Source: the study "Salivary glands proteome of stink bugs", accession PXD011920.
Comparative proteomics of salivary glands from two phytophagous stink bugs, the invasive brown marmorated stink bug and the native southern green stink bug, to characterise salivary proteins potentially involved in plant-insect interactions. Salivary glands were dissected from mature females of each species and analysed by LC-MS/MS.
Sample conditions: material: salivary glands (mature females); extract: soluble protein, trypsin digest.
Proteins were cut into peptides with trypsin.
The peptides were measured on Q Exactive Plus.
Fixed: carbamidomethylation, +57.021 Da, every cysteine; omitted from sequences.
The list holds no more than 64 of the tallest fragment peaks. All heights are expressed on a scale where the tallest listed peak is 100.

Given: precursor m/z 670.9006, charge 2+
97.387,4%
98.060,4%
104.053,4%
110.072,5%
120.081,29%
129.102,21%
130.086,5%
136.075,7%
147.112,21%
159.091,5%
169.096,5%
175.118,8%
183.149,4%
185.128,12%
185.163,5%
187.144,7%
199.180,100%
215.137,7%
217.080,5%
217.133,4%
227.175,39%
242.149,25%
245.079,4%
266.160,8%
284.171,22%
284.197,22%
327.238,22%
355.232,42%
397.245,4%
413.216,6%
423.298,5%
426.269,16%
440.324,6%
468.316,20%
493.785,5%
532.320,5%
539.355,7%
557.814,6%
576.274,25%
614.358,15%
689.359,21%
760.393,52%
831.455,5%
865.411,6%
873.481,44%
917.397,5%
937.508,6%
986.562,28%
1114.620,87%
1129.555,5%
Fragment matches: 199.18 a2 | 1114.62 y10 | 760.39 y6 | 873.48 y7 | 355.23 b4 | 227.18 b2 | 986.56 y8 | 576.27 y4 | 242.15 int LGA | 284.20 b3 | 284.17 y2 | 327.24 a4 | 129.10 y1-H2O | 147.11 y1 | 689.36 y5 | 468.32 b5 | 614.36 y11^2 | 185.13 int AL | 266.16 y2-H2O | 136.08 Y immonium | 413.22 y3 | 440.32 a5 | 557.81 y10^2 | 130.09 y1-NH3 | 493.79 y8^2 | 110.07 H immonium
Putative IDs:
* ILGALLAIYEHK, probability 99%
Calculated monoisotopic mass: 1339.7864 Da; Precursor mass error: +0.2 ppm; Intensity explained: 81%; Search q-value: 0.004; Measured neutral mass: 1339.787 Da; Peptide ends: one end was not made by the enzyme